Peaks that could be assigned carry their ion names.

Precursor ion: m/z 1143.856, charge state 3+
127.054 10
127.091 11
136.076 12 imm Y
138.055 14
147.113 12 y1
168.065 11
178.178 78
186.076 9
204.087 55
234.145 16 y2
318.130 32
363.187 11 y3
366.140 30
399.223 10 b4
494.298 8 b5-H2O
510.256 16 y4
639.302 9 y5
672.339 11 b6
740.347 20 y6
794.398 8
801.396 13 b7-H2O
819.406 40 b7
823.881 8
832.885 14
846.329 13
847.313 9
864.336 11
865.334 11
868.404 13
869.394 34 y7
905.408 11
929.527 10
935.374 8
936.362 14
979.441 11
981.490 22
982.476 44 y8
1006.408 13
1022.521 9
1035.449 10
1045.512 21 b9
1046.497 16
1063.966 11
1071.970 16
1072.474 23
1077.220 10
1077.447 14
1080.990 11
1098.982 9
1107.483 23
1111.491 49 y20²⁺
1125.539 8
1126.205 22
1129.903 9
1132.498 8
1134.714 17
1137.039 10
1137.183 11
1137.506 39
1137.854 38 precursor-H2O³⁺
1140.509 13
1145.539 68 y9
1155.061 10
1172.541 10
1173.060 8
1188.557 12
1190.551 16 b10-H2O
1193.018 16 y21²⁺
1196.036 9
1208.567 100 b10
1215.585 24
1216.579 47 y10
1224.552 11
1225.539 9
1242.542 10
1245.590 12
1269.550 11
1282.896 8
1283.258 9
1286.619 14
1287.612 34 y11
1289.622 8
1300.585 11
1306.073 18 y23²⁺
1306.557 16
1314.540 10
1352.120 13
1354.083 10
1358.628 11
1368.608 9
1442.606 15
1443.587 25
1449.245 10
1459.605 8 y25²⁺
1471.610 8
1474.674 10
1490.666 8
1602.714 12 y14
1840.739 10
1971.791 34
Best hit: SPLTIC(cam)FPEYPGSNTYEDAAAYIQ(deam)TQ(deam)FESK
Confidence: high
Calculated mass: 3428.5282 Da
Backbone bonds with an ion: 18 of 29
Source protein: Guanine nucleotide-binding protein G(o) subunit alpha (Gnao1, P18872)
Protein's organism: Mus musculus
Precursor neutral mass: 3428.546 Da

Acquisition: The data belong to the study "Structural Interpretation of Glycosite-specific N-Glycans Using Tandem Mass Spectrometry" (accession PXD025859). Experimental condition: organism: Mus musculus; material: brain; treatment: sialidase. Protease used: trypsin. Tandem mass spectra were obtained on Orbitrap Fusion Lumos by means of HCD fragmentation.